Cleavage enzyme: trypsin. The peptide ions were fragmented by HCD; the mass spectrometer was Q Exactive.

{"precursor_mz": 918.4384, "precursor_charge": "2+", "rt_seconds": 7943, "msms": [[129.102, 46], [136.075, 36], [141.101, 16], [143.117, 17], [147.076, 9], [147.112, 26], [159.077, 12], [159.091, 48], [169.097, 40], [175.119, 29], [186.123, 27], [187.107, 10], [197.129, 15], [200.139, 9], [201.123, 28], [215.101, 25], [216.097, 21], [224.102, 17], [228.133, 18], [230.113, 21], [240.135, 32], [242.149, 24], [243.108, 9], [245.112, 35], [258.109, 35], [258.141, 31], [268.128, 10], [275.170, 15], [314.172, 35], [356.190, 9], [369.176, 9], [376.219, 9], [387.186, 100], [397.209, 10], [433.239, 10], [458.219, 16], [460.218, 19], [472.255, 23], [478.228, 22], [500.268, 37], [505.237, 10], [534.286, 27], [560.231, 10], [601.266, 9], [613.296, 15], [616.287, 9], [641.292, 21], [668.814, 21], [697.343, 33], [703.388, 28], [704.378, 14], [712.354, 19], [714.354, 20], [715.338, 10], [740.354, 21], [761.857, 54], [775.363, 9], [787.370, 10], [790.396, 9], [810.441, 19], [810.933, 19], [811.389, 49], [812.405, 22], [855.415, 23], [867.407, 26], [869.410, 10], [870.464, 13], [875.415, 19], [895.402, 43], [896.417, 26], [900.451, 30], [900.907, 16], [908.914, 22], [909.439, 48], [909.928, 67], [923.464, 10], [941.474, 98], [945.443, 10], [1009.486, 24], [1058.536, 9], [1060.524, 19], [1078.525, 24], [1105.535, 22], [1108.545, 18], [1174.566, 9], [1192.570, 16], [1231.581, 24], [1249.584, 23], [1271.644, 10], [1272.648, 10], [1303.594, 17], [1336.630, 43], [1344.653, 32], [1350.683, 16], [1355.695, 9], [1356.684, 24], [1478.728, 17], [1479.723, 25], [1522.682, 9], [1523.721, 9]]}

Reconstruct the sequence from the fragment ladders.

The precursor at m/z 918.4384, charge 2+, has a neutral mass of 1834.862 Da.

Series: y; read from: C-terminus; start: water plus a proton (19.018):
y1 147.112: +128.094 = K
y2 275.170: +128.058 = Q
y3 376.219: +101.049 = T
y4 433.239: +57.020 = G
y5 534.286: +101.047 = T
y6 697.343: +163.057 = Y
y8 941.474: +244.131 = tentatively F + P, or L/I + M, order unknown
y9 1078.525: +137.051 = H
y10 1192.570: +114.045 = N
y11 1249.584: +57.014 = G
y12 1336.630: +87.046 = S
The whole peptide (MH+) lies 499.24 above the last y ion, matching unidentified residues

b-ion ladder, read starting at the N-terminus, from a single proton (1.007):
b2 215.101: +214.094 = tentatively D + V, order unknown
b3 314.172: +99.071 = V
b 895.402: +581.230 = unidentified residues

Between the cleavages of b 314.172 and y 1336.630, by the precursor mass: 186.07 = W

What the steps support is [gap 214.094]VWSGNH[gap 244.131]YTGTQK; they leave the rest open.

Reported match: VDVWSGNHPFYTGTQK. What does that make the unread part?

The gap of 214.094 is VD, calculated 214.095.
The gap of 244.131 is PF, calculated 244.121.
The peptide's calculated mass is 1834.864 Da.

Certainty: confident, 99%
Peaks accounted for: {"941.474": "y8", "909.928": "p-NH3^2", "761.857": "y13^2", "811.389": "y14^2", "909.439": "p-H2O^2", "159.091": "W immonium", "129.102": "y1-H2O", "1336.630": "y12", "895.402": "b8", "136.075": "Y immonium", "314.172": "b3", "697.343": "y6", "258.141": "y2-NH3", "534.286": "y5", "147.112": "y1", "867.407": "a8", "215.101": "b2", "1078.525": "y9", "1231.581": "y11-H2O", "1249.584": "y11", "668.814": "y12^2", "1060.524": "y9-H2O", "1192.570": "y10", "275.170": "y2", "187.107": "a2", "923.464": "y8-H2O", "433.239": "y4", "376.219": "y3", "1522.682": "y13", "1174.566": "y10-H2O", "616.287": "y11-H2O^2"}